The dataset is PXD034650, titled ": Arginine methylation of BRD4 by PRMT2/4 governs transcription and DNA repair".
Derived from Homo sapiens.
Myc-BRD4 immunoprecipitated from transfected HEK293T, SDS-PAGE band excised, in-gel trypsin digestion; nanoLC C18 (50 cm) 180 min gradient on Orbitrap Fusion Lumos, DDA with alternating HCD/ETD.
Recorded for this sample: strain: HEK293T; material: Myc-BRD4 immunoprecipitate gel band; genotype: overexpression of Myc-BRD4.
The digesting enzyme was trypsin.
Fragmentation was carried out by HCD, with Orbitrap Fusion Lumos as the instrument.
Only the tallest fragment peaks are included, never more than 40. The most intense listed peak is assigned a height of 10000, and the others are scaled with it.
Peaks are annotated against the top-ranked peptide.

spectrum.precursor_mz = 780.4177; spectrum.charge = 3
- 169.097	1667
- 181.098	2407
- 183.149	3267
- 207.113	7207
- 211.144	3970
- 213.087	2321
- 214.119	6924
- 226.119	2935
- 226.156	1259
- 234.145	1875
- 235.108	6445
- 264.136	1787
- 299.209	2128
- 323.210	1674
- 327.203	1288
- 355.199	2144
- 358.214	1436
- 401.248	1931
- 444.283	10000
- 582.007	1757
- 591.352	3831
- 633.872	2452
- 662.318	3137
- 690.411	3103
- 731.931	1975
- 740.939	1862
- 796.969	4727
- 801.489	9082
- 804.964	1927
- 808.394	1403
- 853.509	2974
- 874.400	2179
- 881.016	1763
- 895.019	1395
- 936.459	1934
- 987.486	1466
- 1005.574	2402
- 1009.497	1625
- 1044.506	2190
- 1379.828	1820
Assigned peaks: 234.145 y2 +SK, 444.283 y4 +PL, 591.352 y5 +F, 801.489 y7 +PL, 401.248 y7++, 1005.574 y9 +GF, 235.108 b2 +SF, 1009.497 b9, 207.113 a2, 355.199 int. PEK, 358.214 int. FLP, 662.318 int. PEKSGY
Leading candidate: SFLPEKSGYPDIGFPLFPLSK
Confidence: 90%
Molecular formula: C114H167N23O30 | Calculated mass: 2338.2249 Da | Explained intensity: 43% | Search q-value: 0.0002 | Protein: (E3-independent) E2 ubiquitin-conjugating enzyme (UBE2O, Q9C0C9) | Residues: 1243-1263 | Precursor neutral mass: 2338.231 Da | Residues whose order the peaks leave open: S1-F2, L3-Y9, P10-I12, G13-F14, P15-L16, P18-L19, S20-K21